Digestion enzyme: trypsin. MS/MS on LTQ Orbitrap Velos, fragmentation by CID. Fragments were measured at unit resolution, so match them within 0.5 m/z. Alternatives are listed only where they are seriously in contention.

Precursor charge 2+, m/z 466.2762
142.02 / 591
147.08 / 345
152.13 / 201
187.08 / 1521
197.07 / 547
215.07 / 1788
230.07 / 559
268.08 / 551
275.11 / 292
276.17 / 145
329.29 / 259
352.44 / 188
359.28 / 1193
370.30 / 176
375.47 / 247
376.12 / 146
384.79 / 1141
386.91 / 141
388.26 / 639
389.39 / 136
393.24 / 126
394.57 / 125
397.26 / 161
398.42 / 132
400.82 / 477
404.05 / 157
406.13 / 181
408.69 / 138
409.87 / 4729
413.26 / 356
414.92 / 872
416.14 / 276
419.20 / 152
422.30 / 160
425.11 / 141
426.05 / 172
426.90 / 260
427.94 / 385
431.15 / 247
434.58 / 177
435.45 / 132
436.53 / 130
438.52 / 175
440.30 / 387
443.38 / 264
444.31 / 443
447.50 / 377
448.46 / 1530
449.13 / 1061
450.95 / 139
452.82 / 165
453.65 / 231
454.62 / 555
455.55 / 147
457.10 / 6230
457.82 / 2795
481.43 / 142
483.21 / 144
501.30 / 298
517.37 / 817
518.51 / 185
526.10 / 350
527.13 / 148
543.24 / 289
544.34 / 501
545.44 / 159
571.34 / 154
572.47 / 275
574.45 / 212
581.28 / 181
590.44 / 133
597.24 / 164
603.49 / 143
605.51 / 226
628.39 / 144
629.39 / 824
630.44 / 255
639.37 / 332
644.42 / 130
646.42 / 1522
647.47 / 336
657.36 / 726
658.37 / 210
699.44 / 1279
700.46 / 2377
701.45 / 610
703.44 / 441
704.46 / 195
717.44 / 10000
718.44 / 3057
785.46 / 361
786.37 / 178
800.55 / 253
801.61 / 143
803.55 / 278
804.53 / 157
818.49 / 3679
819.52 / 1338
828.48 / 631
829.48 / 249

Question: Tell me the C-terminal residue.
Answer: K, lysine.

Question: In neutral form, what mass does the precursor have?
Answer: The calculation (m/z − 1.00728) × 2 returns 930.538 Da.

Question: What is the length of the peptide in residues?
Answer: 8 residues in total.

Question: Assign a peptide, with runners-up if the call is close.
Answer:
1. ITAEEIKK (prob. 99%)

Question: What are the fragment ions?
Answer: 147.08 -> y1, 187.08 -> a2, 197.07 -> b2-H2O, 215.07 -> b2, 359.28 -> y6^2, 388.26 -> y3, 389.39 -> y3 iso1, 409.87 -> y7^2, 457.10 -> parent-H2O^2, 517.37 -> y4, 518.51 -> y4 iso1, 544.34 -> b5, 545.44 -> b5 iso1, 629.39 -> y5-NH3 or a6, 639.37 -> b6-H2O, 646.42 -> y5, 647.47 -> y5 iso1, 657.36 -> b6, 658.37 -> b6 iso1, 699.44 -> y6-H2O, 700.46 -> y6-NH3, 701.45 -> y6-NH3 iso1, 717.44 -> y6, 718.44 -> y6 iso1, 785.46 -> b7, 786.37 -> b7 iso1, 800.55 -> y7-H2O, 801.61 -> y7-H2O iso1, 818.49 -> y7, 819.52 -> y7 iso1

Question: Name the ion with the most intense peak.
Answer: What appears at m/z 717.44 is y6, namely the last 6 residues (AEEIKK), charge 1+.